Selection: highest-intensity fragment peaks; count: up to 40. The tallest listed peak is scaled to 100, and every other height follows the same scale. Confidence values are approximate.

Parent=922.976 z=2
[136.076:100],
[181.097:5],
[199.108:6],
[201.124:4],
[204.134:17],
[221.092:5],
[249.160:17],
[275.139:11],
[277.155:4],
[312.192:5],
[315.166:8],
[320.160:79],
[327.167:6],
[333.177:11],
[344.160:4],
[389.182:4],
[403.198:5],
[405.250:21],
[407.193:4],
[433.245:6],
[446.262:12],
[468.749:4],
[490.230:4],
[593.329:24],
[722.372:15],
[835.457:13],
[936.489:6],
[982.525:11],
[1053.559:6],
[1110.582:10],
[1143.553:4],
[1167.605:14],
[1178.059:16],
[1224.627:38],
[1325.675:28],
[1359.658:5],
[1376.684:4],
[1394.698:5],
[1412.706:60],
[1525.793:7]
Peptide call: VGYISTGGGAFLEFLEGK (prob. 99%)
Elemental formula: C86H129N19O26 | Theoretical neutral mass: 1843.9356 Da | Explained intensity: 85% | Measured neutral mass: 1843.937 Da | Residues the ladder does not order: V1-Y3, G17-K18
Fragment matches: 204.134 (y2 +GK) | 333.177 (y3 +E) | 446.262 (y4 +L) | 593.329 (y5 +F) | 722.372 (y6 +E) | 835.457 (y7 +L) | 982.525 (y8 +F) | 1053.559 (y9 +A) | 1110.582 (y10 +G) | 1167.605 (y11 +G) | 1224.627 (y12 +G) | 1325.675 (y13 +T) | 1412.706 (y14 +S) | 1525.793 (y15 +I) | 320.160 (b3 +VGY) | 433.245 (b4 +I) | 315.166 (y3-H2O) | 1394.698 (y14-H2O) | 405.250 (a4) | 201.124 (internal IS) | 221.092 (internal GY) | 249.160 (internal YI-CO) | 277.155 (internal YI) | 136.076 (immonium Y)

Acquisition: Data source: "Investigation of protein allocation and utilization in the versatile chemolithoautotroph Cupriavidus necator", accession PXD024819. The origin of the sample is Cupriavidus necator H16. Experimental condition: strain: H16 (DSM 428); genome: GCA_000009285.2; material: whole cells; setting: chemostat steady state; medium: minimal medium, ammonium limitation (fructose carbon source); dilution rate: 0.25 per hour. enzyme=trypsin. Instrument: Q Exactive HF; fragmentation: HCD.